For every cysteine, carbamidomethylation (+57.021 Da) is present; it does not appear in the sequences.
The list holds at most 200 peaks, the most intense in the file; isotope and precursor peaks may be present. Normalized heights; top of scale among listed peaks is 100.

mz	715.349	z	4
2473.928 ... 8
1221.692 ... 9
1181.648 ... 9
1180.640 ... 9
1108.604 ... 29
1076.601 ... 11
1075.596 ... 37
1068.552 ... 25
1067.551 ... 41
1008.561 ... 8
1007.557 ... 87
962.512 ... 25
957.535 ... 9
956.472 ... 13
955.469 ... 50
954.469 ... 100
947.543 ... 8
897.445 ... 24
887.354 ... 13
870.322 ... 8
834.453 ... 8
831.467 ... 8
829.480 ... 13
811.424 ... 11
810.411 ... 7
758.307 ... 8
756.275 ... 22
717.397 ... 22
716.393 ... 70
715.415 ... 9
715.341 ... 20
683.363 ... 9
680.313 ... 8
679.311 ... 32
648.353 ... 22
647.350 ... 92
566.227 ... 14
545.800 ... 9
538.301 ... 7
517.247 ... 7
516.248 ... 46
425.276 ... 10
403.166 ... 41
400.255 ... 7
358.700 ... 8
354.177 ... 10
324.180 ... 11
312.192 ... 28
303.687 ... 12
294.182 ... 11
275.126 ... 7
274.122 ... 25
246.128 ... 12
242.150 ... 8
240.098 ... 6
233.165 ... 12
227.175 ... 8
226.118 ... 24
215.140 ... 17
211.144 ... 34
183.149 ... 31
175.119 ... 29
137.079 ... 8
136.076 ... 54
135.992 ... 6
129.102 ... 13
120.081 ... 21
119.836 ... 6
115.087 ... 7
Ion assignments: 120.081 immonium F, 136.076 immonium Y, 137.079 immonium Y 13C, 175.119 y1, 226.118 internal PQ, 227.175 internal LL, 246.128 a2, 274.122 b2, 275.126 b2 13C, 324.180 y5²⁺, 354.177 internal PQQ, 403.166 b3, 516.248 b4, 517.247 b4 13C, 647.350 y5, 648.353 y5 13C, 679.311 b5, 680.313 b5 13C, 810.411 y6, 897.445 y7, 954.469 y8, 955.469 y8 13C, 956.472 y8 13C2, 1067.551 y9, 1068.552 y9 13C, 1180.640 y10, 1181.648 y10 13C
Candidate: CLEIYPQQADAM(ox)ELLLGSYPEFVR
Posterior probability: 90%
Modified residues: oxidation on M12
Chemical formula: C128H196N30O40S2
Theoretical neutral mass: 2857.3667 Da
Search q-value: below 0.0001
From protein: Ribosomal oxygenase 1 (RIOX1, Q9H6W3)
Location: 584-607
Observed mass: 2857.367 Da
Residues the ladder does not order: C1-L2, P6-L14, P20-V23

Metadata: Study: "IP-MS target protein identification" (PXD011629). enzyme=trypsin. Peptides were fragmented with HCD.